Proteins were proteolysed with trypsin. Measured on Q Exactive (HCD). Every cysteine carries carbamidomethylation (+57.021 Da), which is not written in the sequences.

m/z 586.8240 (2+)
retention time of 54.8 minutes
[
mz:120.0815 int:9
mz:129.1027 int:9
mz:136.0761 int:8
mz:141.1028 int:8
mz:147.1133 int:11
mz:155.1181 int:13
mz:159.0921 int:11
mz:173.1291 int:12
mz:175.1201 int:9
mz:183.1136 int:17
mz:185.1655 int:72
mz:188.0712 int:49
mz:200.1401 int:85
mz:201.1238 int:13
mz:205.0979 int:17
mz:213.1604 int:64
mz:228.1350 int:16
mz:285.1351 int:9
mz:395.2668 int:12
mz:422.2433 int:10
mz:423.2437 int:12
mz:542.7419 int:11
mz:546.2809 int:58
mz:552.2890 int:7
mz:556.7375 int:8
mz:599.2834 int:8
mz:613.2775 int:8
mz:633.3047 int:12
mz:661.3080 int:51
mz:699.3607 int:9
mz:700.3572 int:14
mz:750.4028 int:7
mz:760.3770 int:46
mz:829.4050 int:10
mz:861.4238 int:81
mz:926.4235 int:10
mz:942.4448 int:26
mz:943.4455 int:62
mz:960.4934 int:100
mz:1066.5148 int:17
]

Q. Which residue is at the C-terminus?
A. Arginine [R].

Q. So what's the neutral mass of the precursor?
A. 1171.633 Da; that is (m/z − 1.00728) times 2.

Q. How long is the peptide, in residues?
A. It has 10 residues.

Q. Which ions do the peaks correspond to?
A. 175.1201 -> y1, 546.2809 -> y4, 661.3080 -> y5, 760.3770 -> y6, 861.4238 -> y7, 960.4934 -> y8, 213.1604 -> b2, 395.2668 -> b4-H2O, 185.1655 -> a2, 173.1291 -> int(VT-CO), 183.1136 -> int(VT-H2O), 201.1238 -> int(VT), 159.0921 -> Imm-W

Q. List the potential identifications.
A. LVVTVDGQWR [0.99]

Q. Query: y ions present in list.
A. y1, y4, y5, y6, y7 and y8.

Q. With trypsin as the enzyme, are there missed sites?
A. None present.

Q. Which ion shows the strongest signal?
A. At m/z 960.4934: y8, corresponding to the last 8 residues (VTVDGQWR), charge 1+.

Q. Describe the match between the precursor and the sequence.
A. The computed m/z is 586.8248; the error is therefore -1.3 ppm.